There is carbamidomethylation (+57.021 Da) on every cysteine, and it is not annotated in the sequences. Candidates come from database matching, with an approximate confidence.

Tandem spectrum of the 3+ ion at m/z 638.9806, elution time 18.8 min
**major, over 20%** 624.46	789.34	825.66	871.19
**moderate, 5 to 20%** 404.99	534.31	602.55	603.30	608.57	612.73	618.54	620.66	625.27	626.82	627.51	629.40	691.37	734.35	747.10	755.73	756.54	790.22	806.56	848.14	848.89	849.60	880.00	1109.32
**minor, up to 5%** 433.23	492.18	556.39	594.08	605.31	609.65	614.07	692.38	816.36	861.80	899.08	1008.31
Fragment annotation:
y6: 806.56
y12^2: 755.73
b6: 734.35
b8: 1008.31
b9: 1109.32
b14^2: 871.19
y6-NH3: 789.34
b5-H2O: 629.40
y11^2 or y5-H2O: 691.37
y6-NH3+i: 790.22
Rank 1: TFRELSNCTPSQYRR
Confidence: 99%
Modified residues: only the fixed ones; Protein: Helix-turn-helix protein (C8U37_104135, A0A2T5INV2); Residues: 252-266; Protein's organism: Trichococcus patagoniensis

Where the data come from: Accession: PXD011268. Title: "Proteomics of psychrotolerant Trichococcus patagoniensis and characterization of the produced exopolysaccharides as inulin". Material from Trichococcus patagoniensis was analysed. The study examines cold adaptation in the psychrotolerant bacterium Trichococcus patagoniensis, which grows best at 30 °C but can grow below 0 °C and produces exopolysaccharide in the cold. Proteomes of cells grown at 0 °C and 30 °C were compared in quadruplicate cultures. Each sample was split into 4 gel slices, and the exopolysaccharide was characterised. Sample details: strain: DSM 18806T; material: cells; treatment: growth at 30 °C; extract: French press lysate, in-gel tryptic digest; fraction: gel slice c. Cleavage enzyme: trypsin. The mass spectrometer used was LTQ Orbitrap, with CID as the fragmentation method. Expect fragment mass errors of up to 0.5 m/z.